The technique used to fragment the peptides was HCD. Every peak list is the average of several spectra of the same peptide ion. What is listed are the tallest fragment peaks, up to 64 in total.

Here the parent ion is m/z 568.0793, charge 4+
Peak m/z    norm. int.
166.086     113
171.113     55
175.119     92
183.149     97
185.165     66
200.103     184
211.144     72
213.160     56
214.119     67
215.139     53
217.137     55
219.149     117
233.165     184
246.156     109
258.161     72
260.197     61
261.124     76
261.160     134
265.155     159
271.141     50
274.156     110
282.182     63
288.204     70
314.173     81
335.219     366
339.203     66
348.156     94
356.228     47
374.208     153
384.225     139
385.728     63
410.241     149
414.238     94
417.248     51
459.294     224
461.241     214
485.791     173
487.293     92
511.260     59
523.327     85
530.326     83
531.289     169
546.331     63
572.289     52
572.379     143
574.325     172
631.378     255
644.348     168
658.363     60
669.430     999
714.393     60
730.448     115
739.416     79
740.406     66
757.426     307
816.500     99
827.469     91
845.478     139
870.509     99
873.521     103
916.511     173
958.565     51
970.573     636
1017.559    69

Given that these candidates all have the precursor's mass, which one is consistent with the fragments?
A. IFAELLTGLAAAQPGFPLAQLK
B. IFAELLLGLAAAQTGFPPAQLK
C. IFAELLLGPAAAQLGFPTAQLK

(A)
The counts of b and y ions that match are 14 for A, 7 for B and 6 for C.

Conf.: almost certain, 99%
Fragment matches: y2 at 260.197, y4 at 459.294, y5 at 572.379, y6 at 669.430, y6++ at 335.219, y7 at 816.500, y8 at 873.521, y9 at 970.573, y9++ at 485.791, b2 at 261.160, b4 at 461.241, b5 at 574.325, b8 at 845.478, b9 at 958.565, b8-H2O at 827.469, a2 at 233.165, a5 at 546.331, GL internal at 171.113, PL-CO internal at 183.149, AQ internal at 200.103, PL internal at 211.144, AAA internal at 214.119, LT internal at 215.139, AAQ internal at 271.141, PLA internal at 282.182, AEL internal at 314.173, FAE internal at 348.156, PLAQ internal at 410.241, PLAQL internal at 523.327